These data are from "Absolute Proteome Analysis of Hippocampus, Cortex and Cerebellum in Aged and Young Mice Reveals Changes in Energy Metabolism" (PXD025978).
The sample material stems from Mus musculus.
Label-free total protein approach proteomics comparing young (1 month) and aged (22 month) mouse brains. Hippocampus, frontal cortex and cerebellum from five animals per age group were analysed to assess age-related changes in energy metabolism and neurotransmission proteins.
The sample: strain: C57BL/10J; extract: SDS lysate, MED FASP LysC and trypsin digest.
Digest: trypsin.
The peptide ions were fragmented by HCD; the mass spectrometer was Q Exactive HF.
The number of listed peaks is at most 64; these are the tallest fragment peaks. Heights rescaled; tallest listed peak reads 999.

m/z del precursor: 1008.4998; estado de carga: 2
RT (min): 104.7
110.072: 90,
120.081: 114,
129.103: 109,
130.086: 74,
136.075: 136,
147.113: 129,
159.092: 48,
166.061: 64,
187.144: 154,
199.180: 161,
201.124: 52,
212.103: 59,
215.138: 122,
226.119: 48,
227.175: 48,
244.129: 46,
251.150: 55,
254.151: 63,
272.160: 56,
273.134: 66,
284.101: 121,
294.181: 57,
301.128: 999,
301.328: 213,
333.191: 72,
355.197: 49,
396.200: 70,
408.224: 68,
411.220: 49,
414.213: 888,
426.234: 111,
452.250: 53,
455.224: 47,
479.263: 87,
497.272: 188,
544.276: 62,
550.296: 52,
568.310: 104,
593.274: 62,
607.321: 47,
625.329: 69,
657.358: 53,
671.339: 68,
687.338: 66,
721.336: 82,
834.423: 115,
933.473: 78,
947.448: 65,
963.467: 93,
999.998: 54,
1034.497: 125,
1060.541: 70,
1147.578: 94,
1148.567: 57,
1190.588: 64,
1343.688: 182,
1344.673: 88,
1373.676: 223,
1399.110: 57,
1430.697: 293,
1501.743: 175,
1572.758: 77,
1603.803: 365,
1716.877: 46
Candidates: {"TLGTAAAGPELAELQEMWK": 0.90}
PTMs: none | Precursor error: -9.1 ppm | Species: Mus musculus
Peaks accounted for: 129.103 = y1-H2O | 130.086 = y1-NH3 | 147.113 = y1 | 159.092 = immonium W | 187.144 = a2 | 215.138 = b2 | 226.119 = int AGP | 244.129 = int TAA | 254.151 = b3-H2O | 272.160 = b3 | 333.191 = y2 | 355.197 = b4-H2O | 426.234 = b5-H2O | 497.272 = b6-H2O | 568.310 = b7-H2O | 593.274 = y4 | 625.329 = b8-H2O | 687.338 = y11 2+ | 721.336 = y5 | 834.423 = y6 | 963.467 = y7 | 999.998 = parent-NH3 2+ | 1034.497 = y8 | 1147.578 = y9 | 1373.676 = y11 | 1430.697 = y12 | 1501.743 = y13 | 1572.758 = y14